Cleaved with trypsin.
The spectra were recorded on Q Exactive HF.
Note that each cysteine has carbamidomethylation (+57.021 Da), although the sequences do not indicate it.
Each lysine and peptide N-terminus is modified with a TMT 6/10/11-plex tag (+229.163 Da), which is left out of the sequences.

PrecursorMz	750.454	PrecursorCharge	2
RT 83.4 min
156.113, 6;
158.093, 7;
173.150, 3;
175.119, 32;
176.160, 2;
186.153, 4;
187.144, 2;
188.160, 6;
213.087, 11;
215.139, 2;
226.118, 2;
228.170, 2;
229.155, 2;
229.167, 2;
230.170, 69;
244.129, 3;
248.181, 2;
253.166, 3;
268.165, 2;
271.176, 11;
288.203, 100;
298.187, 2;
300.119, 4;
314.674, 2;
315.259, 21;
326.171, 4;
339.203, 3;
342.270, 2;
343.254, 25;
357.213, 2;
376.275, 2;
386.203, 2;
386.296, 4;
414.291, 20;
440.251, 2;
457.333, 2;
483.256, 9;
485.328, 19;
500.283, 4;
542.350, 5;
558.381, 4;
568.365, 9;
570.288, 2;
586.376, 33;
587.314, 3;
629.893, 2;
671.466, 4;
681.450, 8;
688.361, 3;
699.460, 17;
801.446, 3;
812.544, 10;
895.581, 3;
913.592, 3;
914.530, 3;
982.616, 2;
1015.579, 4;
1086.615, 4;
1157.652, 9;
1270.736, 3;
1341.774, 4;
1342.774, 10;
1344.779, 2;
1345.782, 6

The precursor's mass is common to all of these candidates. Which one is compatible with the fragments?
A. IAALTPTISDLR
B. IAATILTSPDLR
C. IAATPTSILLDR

Answer: B (IAATILTSPDLR). Per candidate, the matched b and y ions number 10 for A, 17 for B and 9 for C.

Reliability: 0.99
Assigned peaks: y1 at 175.119, y2 at 288.203, y4 at 500.283, y5 at 587.314, y6 at 688.361, y7 at 801.446, y8 at 914.530, y9 at 1015.579, y10 at 1086.615, y11 at 1157.652, b1 at 343.254, b2 at 414.291, b3 at 485.328, b4 at 586.376, b5 at 699.460, b6 at 812.544, b7 at 913.592, y1-17 at 158.093, y2-17 at 271.176, y3-17 at 386.203, y4-17 at 483.256, y5-17 at 570.288, b4-18 at 568.365, b5-18 at 681.450, b7-18 at 895.581, b8-18 at 982.616, a1 at 315.259, a2 at 386.296, a3 at 457.333, a4 at 558.381, a5 at 671.466, int(TI-28) at 187.144, int(PD) at 213.087, int(TI) at 215.139, int(AAT-18) at 226.118, int(AAT) at 244.129, int(SPD) at 300.119, int(PDL) at 326.171, int(AATI) at 357.213, tag ion at 230.170